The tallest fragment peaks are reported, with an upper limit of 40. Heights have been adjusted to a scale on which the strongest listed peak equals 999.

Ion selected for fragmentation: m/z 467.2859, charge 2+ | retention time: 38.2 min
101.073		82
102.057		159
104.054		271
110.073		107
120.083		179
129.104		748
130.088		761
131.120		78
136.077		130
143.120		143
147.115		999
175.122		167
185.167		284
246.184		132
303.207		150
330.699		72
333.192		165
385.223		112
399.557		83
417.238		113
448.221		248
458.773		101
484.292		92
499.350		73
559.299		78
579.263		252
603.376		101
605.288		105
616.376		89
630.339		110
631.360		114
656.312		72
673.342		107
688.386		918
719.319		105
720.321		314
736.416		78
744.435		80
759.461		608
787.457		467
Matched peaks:
| m/z | ion |
|---|---|
| 147.115 | y(1) |
| 246.184 | y(2) |
| 303.207 | y(3) |
| 385.223 | b(3) |
| 484.292 | b(4) |
| 631.360 | b(5) |
| 688.386 | b(6) |
| 787.457 | b(7) |
| 129.104 | y(1)-H2O |
| 130.088 | y(1)-NH3 |
| 759.461 | a(7) |
| 458.773 | precursor-NH3^2 |
| 120.083 | F immonium |
Best candidate: IRDVFGVK (prob. 99%)
Theoretical neutral mass: 932.5444 Da
Precursor error: +13.8 ppm
Share of listed intensity explained: 59%
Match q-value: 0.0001
Measured neutral mass: 932.557 Da
Order not shown by the fragments: I1-D3

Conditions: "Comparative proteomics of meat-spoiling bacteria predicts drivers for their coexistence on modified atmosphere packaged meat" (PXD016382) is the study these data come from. The sample: material: bacterial cells; medium: meat simulation medium; time: exponential growth phase. The digesting enzyme was trypsin. Instrument = Q Exactive HF-X; fragmentation = HCD.